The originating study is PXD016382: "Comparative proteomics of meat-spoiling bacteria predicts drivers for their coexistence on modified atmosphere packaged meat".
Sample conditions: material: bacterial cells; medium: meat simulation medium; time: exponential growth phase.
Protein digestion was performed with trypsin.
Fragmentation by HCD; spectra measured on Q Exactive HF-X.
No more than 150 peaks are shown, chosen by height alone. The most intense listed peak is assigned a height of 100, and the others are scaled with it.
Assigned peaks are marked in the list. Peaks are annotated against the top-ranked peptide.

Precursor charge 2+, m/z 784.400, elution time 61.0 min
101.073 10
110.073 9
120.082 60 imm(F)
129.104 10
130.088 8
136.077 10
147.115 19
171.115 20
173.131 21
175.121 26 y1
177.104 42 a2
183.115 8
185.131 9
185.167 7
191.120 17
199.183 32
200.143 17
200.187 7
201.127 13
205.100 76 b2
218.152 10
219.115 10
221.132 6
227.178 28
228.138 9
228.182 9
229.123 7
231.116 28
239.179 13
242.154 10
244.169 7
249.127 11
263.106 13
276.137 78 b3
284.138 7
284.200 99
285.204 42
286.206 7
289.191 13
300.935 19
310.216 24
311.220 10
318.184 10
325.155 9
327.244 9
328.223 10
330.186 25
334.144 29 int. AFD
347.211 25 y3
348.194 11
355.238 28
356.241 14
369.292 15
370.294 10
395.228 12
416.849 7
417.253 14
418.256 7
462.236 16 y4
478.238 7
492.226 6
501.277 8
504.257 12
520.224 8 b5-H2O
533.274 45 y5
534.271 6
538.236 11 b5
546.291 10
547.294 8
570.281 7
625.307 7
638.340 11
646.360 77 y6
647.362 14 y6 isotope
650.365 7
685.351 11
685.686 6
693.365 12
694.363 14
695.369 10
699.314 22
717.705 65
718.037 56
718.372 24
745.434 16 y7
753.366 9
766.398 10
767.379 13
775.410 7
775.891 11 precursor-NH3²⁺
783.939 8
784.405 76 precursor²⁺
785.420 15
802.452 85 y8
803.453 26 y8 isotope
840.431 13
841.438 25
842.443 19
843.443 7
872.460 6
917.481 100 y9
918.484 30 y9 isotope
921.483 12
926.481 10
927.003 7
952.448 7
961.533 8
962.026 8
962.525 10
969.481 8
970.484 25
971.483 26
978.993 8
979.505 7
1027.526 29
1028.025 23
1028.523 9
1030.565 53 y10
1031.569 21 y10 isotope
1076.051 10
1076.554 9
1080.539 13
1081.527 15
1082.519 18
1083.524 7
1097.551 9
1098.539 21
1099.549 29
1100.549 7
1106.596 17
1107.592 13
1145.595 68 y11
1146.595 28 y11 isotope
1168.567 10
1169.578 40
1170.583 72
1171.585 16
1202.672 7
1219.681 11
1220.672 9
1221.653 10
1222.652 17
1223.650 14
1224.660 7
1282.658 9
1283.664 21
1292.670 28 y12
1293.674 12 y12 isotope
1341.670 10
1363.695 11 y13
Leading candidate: GFAFDLDGVIADTAR
Probability correct: 99%
Competing matches: nothing close
Modified residues: none | Calculated mass: 1566.7678 Da | Intensity explained: 37% | Order not fixed by the main ion series: G1-F2, T13-A14
Further peaks fit a co-eluting peptide: LGLLAQEFFEQAAK/2 at m/z 782.93, with y1 = 147.115, b2 = 171.115, y2 = 218.152, b3 = 284.200, y3 = 289.191, y4 = 417.253, y5 = 546.291, y6 = 693.365, y7 = 840.431, y8 = 969.481